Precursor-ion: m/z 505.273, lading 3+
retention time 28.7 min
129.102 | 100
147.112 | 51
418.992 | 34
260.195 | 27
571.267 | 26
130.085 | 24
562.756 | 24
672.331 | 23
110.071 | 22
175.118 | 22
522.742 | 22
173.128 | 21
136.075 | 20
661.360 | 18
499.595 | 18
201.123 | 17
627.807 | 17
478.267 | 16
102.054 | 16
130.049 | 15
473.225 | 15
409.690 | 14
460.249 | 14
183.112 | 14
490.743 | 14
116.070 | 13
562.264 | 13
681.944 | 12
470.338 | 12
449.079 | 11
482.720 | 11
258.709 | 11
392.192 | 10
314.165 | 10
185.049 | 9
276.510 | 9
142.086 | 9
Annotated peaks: imm(E) 102.054, y1-H2O+ 129.102, y1-NH3+ 130.085, y1+ 147.112, b2-NH3+ 183.112, y2+ 260.195, b7++ 409.690, y4+ 470.338, parent-NH3+++ 499.595, b9++ 522.742, b10-H2O++ 562.264, b10-NH3++ 562.756, b10++ 571.267, b11++ 627.807
Assignment: KAM[Oxidation]AERDPEPILK, 90%
PTMs: oxidation on M3 | Protein: Dihydropteroate synthase (GXM18_01145, A0ABX6J5X4) | Organism: Blautia producta | Neutral mass: 1512.797 Da | Residues the ladder does not order: K1-D7, P8-E9

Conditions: The sample was sourced from Blautia producta ATCC 27340 = DSM 2950. The sample: strain: DSM 2950; genome: CP039126; material: cells; time: exponential phase; medium: YCFA; extract: low-molecular-weight fraction, basic depletion (ACN/TEAB). The sample was digested using trypsin. Fragmented by HCD.